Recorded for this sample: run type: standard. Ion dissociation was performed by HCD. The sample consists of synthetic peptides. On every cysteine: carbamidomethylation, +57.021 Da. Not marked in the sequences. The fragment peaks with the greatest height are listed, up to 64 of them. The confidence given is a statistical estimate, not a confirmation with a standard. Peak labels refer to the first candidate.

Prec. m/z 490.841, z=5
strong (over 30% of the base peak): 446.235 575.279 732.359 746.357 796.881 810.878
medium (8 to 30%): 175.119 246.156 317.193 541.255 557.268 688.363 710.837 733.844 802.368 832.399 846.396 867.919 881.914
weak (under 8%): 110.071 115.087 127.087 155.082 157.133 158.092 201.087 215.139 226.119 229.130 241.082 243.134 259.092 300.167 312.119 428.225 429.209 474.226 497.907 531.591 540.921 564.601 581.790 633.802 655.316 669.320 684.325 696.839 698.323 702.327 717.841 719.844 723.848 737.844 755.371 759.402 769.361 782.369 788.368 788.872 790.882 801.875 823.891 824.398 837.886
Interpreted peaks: 175.119 [y1+], 246.156 [y2+], 317.193 [y3+], 446.235 [y4+], 575.279 [y5+], 688.363 [y6+], 759.402 [y7+], 155.082 [b2+], 226.119 [b3+], 581.790 [b11++], 710.837 [b15++], 474.226 [b15+++], 746.357 [b16++], 497.907 [b16+++], 810.878 [b17++], 540.921 [b17+++], 846.396 [b18++], 564.601 [b18+++], 881.914 [b19++], 158.092 [y1-NH3+], 229.130 [y2-NH3+], 300.167 [y3-NH3+], 428.225 [y4-H2O+], 429.209 [y4-NH3+], 557.268 [y5-H2O+], 702.327 [b15-NH3++], 737.844 [b16-NH3++], 801.875 [b17-H2O++], 802.368 [b17-NH3++], 837.886 [b18-NH3++], 127.087 [a2+], 201.087 [int(AE)], 215.139 [int(LE-CO)], 241.082 [int(EE-H2O)], 243.134 [int(LE)], 259.092 [int(EE)], 110.071 [immonium H], 541.255 [b17+++ 13C]
Proposed peptides:
* GPASSHRESPRGSGGAEAALEEAAR (0.99)
Elemental formula: C98H160N36O38
Calculated monoisotopic mass: 2449.1694 Da
Order not shown by the fragments: G1-P2, S4-R11, G12-G15